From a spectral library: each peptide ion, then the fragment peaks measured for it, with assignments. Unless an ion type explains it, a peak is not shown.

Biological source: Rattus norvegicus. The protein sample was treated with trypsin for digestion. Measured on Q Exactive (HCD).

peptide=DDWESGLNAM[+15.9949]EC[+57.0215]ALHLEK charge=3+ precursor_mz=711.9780
[147.113,0.10] [y(1)]
[159.091,1.00] [imm W]
[203.067,0.09] [a(2)]
[228.136,0.04] [LN internal]
[231.061,0.08] [b(2)]
[251.151,0.04] [LH internal]
[258.144,0.09] [y(2)-H2O]
[276.157,0.07] [y(2)]
[288.136,0.04] [WE-CO internal]
[316.130,0.07] [WE internal]
[389.239,0.10] [y(3)]
[399.130,0.04] [b(3)-H2O]
[417.139,0.11] [b(3)]
[526.296,0.15] [y(4)]
[546.186,0.03] [b(4)]
[639.382,0.06] [y(5)]
[751.367,0.03] [y(13) 2+]
[794.878,0.09] [y(14) 2+]
[859.394,0.03] [y(15) 2+]
[870.461,0.10] [y(7)]
[981.482,0.04] [y(8)-H2O]
[999.488,0.14] [y(8)]
[1082.533,0.05] [y(9)-CH4SO]
[1146.528,0.11] [y(9)]
[1153.562,0.05] [y(10)-CH4SO]
[1217.562,0.09] [y(10)]
[1267.602,0.03] [y(11)-CH4SO]
[1331.599,0.05] [y(11)]
How sure: almost certain, 99%

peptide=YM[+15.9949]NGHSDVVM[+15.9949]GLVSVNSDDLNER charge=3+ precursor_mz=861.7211
[159.112,0.09] [VS-CO internal]
[175.119,0.19] [y(1)]
[187.107,0.08] [VS internal]
[205.064,0.15] [M[+15.9949]G internal]
[304.161,0.06] [y(2)]
[318.146,0.08] [M[+15.9949]GL internal]
[531.292,0.18] [y(4)]
[583.737,0.09] [b(10) 2+]
[612.242,0.26] [b(11) 2+]
[646.314,0.16] [y(5)]
[668.781,0.06] [b(12) 2+]
[821.282,0.08] [b(7)]
[848.372,0.27] [y(7)]
[856.359,0.07] [b(8)-CH4SO]
[892.357,0.09] [a(8)]
[920.357,0.17] [b(8)]
[945.395,0.15] [y(8)-NH3]
[962.416,0.78] [y(8)]
[1019.419,0.31] [b(9)]
[1061.484,0.31] [y(9)]
[1130.501,0.06] [y(10)-H2O]
[1131.492,0.12] [y(10)-NH3]
[1148.516,1.00] [y(10)]
[1223.482,0.20] [b(11)]
[1230.563,0.10] [y(11)-NH3]
[1247.586,0.56] [y(11)]
[1336.559,0.10] [b(12)]
[1417.674,0.07] [y(13)]
[1435.612,0.06] [b(13)]
How sure: almost certain, 99%

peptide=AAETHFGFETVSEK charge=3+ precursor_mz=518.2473
[143.082,0.26] [b(2)]
[147.113,0.40] [y(1)]
[244.129,0.40] [a(3)]
[258.146,0.25] [y(2)-H2O]
[276.156,0.12] [y(2)]
[345.176,0.18] [y(3)-H2O]
[363.186,0.36] [y(3)]
[373.173,0.27] [b(4)]
[462.256,0.18] [y(4)]
[563.298,1.00] [y(5)]
[692.346,0.19] [y(6)]
[896.438,0.25] [y(8)]
[1043.501,0.29] [y(9)]
How sure: almost certain, 99%